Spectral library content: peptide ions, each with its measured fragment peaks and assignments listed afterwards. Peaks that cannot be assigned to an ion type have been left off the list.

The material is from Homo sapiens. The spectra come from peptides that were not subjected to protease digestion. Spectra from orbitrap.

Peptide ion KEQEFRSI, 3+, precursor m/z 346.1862
84.045,52 [immonium E-18]
84.082,63 [immonium K-17]
86.097,49 [immonium L/I]
102.056,38 [immonium E]
120.081,100 [immonium F]
132.102,10 [y1]
201.124,8 [y2-18]
219.135,9 [y2]
240.134,22 [b2-18]
258.145,20 [b2]
368.194,14 [b3-18]
369.180,8 [b3-17]
375.235,73 [y3]
386.202,17 [b3]
401.201,7 [b6-17(2+)]
498.219,6 [b4-17]
522.304,72 [y4]
633.336,15 [y5-18]
651.349,10 [y5]
887.441,20 [b7-18]
905.460,9 [b7]
Reliability: 99%

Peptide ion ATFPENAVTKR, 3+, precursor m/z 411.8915
120.081,60 [immonium F]
145.097,26 [a2]
173.093,13 [b2]
175.120,34 [y1]
303.215,10 [y2]
400.723,11 [y7-17(2+)]
404.260,14 [y3]
688.411,26 [y6]
817.452,21 [y7]
914.513,100 [y8]
1061.579,13 [y9]
Reliability: 99%

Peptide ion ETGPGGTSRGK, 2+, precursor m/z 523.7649
84.045,2 [immonium E-18]
84.082,4 [immonium K-17]
102.056,2 [a1]
127.086,8 [int. GP-28]
129.103,7 [y1-18]
147.113,2 [y1]
155.082,7 [int. GP]
203.102,6 [a2]
204.134,3 [y2]
212.103,2 [int. GPG]
213.087,6 [b2-18]
231.098,3 [b2]
270.108,2 [b3-18]
424.184,3 [b5-18]
447.269,8 [y4]
548.319,9 [y5]
605.336,19 [y6]
644.344,3 [y7-18]
662.359,35 [y7]
741.401,12 [y8-18]
759.412,92 [y8]
798.422,15 [y9-18]
816.432,100 [y9]
917.479,18 [y10]
1046.520,50 [precursor]
Reliability: 99%

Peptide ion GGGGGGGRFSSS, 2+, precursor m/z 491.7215
87.056,28 [a2]
106.051,52 [y1]
115.051,73 [b2]
120.081,11 [immonium F]
172.072,46 [b3]
175.072,35 [y2-18]
193.083,33 [y2]
201.099,28 [a4]
229.094,26 [b4]
286.115,11 [b5]
425.694,10 [y10-18(2+)]
640.303,26 [y6]
697.327,74 [y7]
754.349,100 [y8]
790.355,16 [b10]
811.374,61 [y9]
868.389,21 [y10]
Reliability: 99%